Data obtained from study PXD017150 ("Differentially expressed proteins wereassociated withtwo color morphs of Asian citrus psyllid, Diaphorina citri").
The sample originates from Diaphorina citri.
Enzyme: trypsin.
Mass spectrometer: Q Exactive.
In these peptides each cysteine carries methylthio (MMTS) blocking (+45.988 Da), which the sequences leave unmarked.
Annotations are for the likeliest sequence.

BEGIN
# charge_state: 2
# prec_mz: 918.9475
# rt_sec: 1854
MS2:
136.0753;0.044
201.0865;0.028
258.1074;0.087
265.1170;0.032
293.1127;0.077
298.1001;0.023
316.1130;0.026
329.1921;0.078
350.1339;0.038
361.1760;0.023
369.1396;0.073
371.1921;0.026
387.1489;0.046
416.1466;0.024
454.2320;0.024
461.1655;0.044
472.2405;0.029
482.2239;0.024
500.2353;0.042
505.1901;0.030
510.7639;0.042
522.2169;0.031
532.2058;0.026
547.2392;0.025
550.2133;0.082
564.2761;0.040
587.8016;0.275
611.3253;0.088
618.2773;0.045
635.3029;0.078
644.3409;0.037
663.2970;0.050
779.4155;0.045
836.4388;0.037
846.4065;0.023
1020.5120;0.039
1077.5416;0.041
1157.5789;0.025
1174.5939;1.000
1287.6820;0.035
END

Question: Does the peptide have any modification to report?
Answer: No, there is none to report.

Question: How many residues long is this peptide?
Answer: It contains 19 residues.

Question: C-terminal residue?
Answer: The residue is arginine (R).

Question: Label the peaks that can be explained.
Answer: y_3 = 329.1921, y_6 = 611.3253, y_8 = 779.4155, y_9 = 836.4388, y_11 = 1020.5120, y_11++ = 510.7639, y_12 = 1077.5416, y_13 = 1174.5939, y_13++ = 587.8016, y_14 = 1287.6820, y_14++ = 644.3409, b_2 = 293.1127, b_3 = 350.1339, b_5 = 550.2133, b_6 = 663.2970, b_4-H2O = 461.1655, b_5-H2O = 532.2058, a_2 = 265.1170, a_5 = 522.2169, a_6 = 635.3029, int EA = 201.0865, int GEA = 258.1074, int EGE-H2O = 298.1001, int EGE = 316.1130, int GEAI = 371.1921, int EGEA = 387.1489, immonium Y = 136.0753

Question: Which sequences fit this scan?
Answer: {"YEGEAIPGPSGPAPGQPGR": "firm"}